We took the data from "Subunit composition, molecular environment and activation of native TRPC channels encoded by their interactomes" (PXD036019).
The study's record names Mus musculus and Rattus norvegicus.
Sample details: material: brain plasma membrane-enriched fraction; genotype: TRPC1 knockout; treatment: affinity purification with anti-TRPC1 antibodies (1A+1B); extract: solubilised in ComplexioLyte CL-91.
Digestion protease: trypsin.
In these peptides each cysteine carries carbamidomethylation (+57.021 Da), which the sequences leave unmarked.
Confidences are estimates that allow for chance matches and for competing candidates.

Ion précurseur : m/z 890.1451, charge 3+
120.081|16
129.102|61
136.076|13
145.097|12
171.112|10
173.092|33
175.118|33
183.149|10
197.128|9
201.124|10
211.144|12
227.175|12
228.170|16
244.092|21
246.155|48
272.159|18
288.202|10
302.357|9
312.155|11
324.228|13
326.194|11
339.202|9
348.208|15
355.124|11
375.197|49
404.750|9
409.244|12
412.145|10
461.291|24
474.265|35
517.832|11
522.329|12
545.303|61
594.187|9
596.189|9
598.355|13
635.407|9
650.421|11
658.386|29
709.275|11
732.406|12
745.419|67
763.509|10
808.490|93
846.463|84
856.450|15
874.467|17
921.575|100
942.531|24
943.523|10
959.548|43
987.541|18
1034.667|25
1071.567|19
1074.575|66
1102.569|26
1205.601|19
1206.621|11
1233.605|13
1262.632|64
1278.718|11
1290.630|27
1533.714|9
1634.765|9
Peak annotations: -
Match: unidentified